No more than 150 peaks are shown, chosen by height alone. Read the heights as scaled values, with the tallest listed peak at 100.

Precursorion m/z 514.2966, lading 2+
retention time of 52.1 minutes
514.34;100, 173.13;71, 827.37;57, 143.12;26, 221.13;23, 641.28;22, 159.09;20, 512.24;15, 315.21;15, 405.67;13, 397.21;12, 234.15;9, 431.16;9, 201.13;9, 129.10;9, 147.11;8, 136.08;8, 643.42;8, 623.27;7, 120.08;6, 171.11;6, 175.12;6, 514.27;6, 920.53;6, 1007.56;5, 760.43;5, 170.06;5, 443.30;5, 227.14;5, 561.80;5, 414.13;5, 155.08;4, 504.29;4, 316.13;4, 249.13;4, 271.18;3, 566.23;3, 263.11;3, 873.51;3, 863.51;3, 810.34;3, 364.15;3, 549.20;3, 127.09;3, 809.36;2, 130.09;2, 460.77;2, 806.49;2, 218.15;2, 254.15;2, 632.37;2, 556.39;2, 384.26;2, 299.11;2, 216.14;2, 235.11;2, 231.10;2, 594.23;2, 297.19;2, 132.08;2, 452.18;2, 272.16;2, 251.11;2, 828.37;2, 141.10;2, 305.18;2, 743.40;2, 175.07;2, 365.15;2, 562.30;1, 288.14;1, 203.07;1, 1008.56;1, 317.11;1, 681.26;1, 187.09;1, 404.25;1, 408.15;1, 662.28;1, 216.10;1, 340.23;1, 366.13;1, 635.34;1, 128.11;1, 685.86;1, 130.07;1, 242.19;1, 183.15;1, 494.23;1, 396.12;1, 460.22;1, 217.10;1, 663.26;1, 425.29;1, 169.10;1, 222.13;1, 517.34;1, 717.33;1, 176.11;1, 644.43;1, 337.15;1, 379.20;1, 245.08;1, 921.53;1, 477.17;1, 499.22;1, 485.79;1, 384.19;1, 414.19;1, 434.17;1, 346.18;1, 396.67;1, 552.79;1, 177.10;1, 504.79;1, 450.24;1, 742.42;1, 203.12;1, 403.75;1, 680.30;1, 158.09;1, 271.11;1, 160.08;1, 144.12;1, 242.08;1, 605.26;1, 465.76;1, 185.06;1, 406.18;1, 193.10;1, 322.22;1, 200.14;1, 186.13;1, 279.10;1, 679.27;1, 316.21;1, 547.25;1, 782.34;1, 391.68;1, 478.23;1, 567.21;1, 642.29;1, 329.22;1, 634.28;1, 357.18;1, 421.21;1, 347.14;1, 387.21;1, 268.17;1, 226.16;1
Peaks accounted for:
ion	m/z
y1	147.11
y3	305.18
y4	404.25
y5	517.34
y6	632.37
y7	760.43
y8	873.51
y9(2+)	485.79
b2	155.08
b3	268.17
y1-H2O	129.10
y1-NH3	130.09
y7-H2O	742.42
y7-NH3	743.40
b4-NH3	379.20
b5-NH3	494.23
a2	127.09
Call: GPIQDIVGTK
Confidence: 0.90
Also possible: none found
Calculated monoisotopic mass: 1026.5710 Da
Explained intensity: 7%
Backbone bonds with an ion: 8 of 9
Stretches of unproven order: G8-T9
Probably mixed in: GITFDSGGYSLKPAK, charge 3, m/z 514.28; its peaks: b2 171.11, y2 218.15, y3 315.21, y4 443.30, y5 556.39, y6 643.42, y7 806.49, y8 863.51, y9 920.53, y10 1007.56

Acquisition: The digesting enzyme was trypsin. Spectra were recorded on Orbitrap Fusion Lumos using HCD fragmentation.